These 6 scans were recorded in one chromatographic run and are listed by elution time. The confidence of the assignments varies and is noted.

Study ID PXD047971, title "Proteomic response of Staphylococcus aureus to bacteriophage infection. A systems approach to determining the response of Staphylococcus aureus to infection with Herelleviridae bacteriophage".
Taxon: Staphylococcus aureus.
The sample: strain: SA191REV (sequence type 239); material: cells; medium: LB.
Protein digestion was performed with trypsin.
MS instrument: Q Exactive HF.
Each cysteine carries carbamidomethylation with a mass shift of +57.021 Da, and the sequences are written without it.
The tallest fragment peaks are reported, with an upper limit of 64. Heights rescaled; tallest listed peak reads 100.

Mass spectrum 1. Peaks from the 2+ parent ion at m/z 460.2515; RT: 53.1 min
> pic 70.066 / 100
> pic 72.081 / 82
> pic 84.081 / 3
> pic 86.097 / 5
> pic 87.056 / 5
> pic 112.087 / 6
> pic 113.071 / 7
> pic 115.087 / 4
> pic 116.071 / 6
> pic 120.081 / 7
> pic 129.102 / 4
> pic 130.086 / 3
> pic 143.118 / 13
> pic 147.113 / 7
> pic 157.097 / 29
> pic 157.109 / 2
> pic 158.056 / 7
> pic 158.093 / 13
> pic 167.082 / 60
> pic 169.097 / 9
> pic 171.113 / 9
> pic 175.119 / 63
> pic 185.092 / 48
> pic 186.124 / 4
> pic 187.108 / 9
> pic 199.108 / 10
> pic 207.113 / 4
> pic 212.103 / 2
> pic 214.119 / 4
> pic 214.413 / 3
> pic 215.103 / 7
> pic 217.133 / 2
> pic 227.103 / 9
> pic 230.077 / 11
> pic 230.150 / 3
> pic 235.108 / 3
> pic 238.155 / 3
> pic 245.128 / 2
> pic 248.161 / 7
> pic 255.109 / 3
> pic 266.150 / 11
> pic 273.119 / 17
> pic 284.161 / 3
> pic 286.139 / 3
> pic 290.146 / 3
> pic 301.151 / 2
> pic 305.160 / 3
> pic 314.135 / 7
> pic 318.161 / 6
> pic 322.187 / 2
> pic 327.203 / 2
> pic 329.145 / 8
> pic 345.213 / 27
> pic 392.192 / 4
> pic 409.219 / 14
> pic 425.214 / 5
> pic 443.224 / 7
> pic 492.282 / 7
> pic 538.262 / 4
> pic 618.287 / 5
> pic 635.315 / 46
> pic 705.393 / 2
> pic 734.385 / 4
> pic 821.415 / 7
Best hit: VDNVFPTK
How sure: 0.80
Fragment ions: {"70.066": "P immonium", "72.081": "V immonium", "84.081": "K-NH3 immonium", "87.056": "N immonium", "120.081": "F immonium", "129.102": "y1-H2O", "130.086": "y1-NH3", "147.113": "y1", "187.108": "a2", "215.103": "b2", "230.150": "y2-H2O", "248.161": "y2", "301.151": "a3", "327.203": "y3-H2O", "329.145": "b3", "345.213": "y3", "492.282": "y4", "705.393": "y6"}

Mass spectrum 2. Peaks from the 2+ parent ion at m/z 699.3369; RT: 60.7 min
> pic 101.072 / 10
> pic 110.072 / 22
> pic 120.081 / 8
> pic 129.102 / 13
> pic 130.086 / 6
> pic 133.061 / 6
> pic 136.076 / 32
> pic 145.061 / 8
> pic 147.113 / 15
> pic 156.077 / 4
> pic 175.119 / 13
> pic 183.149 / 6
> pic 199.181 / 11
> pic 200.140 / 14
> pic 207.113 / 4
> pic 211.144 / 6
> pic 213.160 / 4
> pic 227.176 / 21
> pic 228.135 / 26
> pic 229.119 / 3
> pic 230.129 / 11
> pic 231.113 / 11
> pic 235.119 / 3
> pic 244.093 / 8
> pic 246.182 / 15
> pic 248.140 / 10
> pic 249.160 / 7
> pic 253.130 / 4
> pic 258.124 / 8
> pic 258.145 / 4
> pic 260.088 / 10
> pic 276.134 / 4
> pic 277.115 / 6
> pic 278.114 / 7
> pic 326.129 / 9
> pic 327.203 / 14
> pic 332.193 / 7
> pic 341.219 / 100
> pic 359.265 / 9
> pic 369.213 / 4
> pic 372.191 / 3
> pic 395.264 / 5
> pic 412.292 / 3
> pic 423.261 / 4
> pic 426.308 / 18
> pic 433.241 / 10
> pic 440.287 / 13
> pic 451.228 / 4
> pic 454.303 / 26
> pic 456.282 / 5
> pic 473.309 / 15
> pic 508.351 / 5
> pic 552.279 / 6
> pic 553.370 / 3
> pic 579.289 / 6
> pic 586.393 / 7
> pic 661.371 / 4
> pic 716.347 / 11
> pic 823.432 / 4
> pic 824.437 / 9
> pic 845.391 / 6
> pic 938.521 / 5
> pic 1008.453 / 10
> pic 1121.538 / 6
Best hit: QFLYEHQFER at M+1
How sure: 0.98
Fragment ions: {"101.072": "a1", "110.072": "H immonium", "120.081": "F immonium", "136.076": "Y immonium", "175.119": "y1", "248.140": "a2", "258.124": "b2-H2O", "276.134": "b2", "372.191": "b3-NH3", "451.228": "y3", "552.279": "b4", "579.289": "y4", "716.347": "y5", "845.391": "y6", "1008.453": "y7", "1121.538": "y8"}

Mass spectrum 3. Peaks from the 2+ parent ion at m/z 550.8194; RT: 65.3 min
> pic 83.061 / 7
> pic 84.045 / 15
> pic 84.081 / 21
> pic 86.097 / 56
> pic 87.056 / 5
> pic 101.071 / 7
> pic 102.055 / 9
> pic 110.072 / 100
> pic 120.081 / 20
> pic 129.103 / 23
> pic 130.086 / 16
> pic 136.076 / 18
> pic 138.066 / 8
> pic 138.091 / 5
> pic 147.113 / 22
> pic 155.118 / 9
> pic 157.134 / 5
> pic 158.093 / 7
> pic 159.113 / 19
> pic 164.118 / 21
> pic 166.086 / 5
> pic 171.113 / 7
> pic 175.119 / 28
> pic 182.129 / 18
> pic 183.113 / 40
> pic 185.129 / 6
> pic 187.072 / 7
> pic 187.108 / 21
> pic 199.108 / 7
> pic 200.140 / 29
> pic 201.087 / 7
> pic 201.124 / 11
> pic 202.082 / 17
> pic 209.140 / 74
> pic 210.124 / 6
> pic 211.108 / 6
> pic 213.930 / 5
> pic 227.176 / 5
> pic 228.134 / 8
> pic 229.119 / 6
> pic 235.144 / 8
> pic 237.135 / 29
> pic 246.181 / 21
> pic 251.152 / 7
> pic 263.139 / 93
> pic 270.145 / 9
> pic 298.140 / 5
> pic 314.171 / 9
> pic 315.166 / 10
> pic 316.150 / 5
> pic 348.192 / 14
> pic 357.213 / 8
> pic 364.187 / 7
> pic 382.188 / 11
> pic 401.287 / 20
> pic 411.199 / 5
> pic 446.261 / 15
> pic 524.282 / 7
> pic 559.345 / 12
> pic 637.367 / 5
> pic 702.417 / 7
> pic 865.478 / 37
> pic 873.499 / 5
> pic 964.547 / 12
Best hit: QVSNIIAEVK
How sure: 0.99
Fragment ions: {"84.045": "E-H2O immonium", "84.081": "K-NH3 immonium", "86.097": "L/I immonium", "87.056": "N immonium", "101.071": "a1", "102.055": "E immonium", "129.103": "y1-H2O", "130.086": "y1-NH3", "147.113": "y1", "200.140": "a2", "210.124": "b2-H2O", "211.108": "b2-NH3", "228.134": "b2", "246.181": "y2", "298.140": "b3-NH3", "314.171": "IAE internal", "315.166": "b3", "357.213": "y3-H2O", "411.199": "b4-H2O", "446.261": "y4", "524.282": "b5-H2O", "559.345": "y5", "637.367": "b6-H2O", "873.499": "y8"}

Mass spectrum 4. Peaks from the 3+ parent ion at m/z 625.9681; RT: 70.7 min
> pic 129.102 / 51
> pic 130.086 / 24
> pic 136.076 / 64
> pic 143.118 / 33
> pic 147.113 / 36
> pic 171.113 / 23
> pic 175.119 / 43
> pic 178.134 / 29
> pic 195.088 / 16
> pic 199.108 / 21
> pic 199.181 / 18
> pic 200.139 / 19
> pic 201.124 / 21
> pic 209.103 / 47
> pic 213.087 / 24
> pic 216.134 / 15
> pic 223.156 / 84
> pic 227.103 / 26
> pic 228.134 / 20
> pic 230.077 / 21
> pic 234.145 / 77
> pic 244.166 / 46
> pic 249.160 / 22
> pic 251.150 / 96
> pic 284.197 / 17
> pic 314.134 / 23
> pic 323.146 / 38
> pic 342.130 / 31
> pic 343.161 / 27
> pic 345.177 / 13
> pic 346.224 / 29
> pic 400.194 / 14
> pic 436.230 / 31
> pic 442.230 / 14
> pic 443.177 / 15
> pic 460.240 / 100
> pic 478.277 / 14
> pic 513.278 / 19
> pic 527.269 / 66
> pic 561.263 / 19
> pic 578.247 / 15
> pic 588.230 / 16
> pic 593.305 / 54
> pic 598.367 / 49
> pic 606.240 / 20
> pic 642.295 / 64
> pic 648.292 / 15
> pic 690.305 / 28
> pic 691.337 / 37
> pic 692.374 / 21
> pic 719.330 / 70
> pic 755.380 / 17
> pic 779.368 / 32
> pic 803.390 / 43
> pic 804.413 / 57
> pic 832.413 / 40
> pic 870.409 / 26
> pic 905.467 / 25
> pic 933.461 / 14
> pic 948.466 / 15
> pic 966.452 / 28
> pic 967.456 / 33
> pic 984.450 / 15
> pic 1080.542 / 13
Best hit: AHNIIN(deam)DINDIDGTGHR
How sure: 0.95
Fragment ions: {"175.119": "y1", "209.103": "b2", "323.146": "b3", "343.161": "DIN internal", "436.230": "b4", "478.277": "HNII internal", "527.269": "y5", "561.263": "b10 2+", "642.295": "y6", "755.380": "y7", "779.368": "b7", "870.409": "y8", "984.450": "y9"}

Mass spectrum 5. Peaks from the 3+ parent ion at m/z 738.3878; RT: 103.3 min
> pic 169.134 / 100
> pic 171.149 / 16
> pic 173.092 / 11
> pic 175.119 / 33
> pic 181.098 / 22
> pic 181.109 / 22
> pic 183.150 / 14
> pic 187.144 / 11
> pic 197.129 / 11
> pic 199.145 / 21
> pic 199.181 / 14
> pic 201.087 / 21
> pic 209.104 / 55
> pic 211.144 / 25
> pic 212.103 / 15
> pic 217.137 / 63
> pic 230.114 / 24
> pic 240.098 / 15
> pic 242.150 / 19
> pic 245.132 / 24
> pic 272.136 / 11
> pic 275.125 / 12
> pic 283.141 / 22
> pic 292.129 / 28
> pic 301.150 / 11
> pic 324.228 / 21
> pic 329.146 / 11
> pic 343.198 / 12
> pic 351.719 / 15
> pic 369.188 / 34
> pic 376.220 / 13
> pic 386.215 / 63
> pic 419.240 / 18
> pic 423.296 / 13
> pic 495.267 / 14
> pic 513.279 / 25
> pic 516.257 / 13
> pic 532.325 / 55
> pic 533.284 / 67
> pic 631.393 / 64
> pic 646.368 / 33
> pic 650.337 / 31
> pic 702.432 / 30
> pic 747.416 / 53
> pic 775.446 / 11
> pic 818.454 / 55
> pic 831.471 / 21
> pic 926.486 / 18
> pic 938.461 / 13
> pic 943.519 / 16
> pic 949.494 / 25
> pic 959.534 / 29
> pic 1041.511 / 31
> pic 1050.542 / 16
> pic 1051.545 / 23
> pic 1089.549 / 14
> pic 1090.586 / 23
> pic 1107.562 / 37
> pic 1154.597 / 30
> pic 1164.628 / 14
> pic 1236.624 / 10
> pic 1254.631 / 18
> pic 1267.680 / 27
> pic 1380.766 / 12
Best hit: HAPLIVAEQFGTMATLFPNR
How sure: 0.99
Fragment ions: {"173.092": "AT internal", "175.119": "y1", "181.109": "a2", "183.150": "PL-CO internal", "201.087": "AE internal", "209.104": "b2", "211.144": "PL internal", "212.103": "PN internal", "272.136": "y2-NH3", "324.228": "PLI internal", "329.146": "AEQ internal", "351.719": "b7 2+", "369.188": "y3-NH3", "386.215": "y3", "419.240": "b4", "423.296": "PLIV internal", "516.257": "y4-NH3", "532.325": "b5", "533.284": "y4", "631.393": "b6", "646.368": "y5", "702.432": "b7", "747.416": "y6", "818.454": "y7", "831.471": "b8", "949.494": "y8", "959.534": "b9", "1050.542": "y9", "1089.549": "y10-H2O", "1107.562": "y10", "1236.624": "y11-H2O", "1254.631": "y11"}

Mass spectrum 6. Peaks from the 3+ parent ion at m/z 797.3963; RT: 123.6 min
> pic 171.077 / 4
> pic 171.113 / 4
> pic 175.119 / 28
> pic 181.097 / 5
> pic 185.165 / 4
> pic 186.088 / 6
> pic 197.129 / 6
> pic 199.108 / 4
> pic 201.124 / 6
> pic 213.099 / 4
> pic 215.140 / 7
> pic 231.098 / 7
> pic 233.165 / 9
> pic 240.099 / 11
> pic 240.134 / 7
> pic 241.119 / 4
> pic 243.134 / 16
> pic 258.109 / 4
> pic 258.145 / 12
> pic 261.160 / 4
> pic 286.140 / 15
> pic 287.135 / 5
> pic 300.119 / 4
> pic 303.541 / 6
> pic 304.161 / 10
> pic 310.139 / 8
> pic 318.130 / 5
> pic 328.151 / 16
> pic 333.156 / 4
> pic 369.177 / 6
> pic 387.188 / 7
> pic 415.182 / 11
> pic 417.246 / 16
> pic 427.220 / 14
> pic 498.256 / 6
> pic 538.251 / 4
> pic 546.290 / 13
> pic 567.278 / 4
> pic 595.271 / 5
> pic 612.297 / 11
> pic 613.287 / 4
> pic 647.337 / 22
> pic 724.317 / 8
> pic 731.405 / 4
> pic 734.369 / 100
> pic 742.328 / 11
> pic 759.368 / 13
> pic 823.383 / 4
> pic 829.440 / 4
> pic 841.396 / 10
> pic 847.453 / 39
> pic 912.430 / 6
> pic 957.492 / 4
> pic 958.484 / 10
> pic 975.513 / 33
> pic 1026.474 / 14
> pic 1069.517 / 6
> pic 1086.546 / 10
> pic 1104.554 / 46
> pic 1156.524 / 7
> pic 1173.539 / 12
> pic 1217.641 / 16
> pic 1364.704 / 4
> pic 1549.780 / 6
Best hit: N(deam)GLEPTEVANFLEQLSTEIER
How sure: 0.98
Fragment ions: {"171.113": "GL internal", "175.119": "y1", "181.097": "PT-H2O internal", "186.088": "AN internal", "199.108": "PT internal", "201.124": "LS internal", "215.140": "LE-CO internal", "231.098": "TE internal", "233.165": "FL-CO internal", "240.099": "EQ-H2O internal", "243.134": "LE internal", "258.109": "EQ internal", "258.145": "a3", "261.160": "FL internal", "286.140": "b3", "287.135": "y2-NH3", "300.119": "STE-H2O internal", "304.161": "y2", "310.139": "EPT-H2O internal", "318.130": "STE internal", "328.151": "EPT internal", "333.156": "ANF internal", "387.188": "a4", "415.182": "b4", "417.246": "y3", "427.220": "PTEV internal", "498.256": "PTEVA internal", "546.290": "y4", "595.271": "b6-H2O", "612.297": "PTEVAN internal", "613.287": "b6", "647.337": "y5", "724.317": "b7-H2O", "734.369": "y6", "742.328": "b7", "823.383": "b8-H2O", "829.440": "y7-H2O", "841.396": "b8", "847.453": "y7", "912.430": "b9", "957.492": "y8-H2O", "958.484": "y8-NH3", "975.513": "y8", "1026.474": "b10", "1086.546": "y9-H2O", "1104.554": "y9", "1156.524": "b11-NH3", "1173.539": "b11", "1217.641": "y10", "1364.704": "y11", "1549.780": "y13"}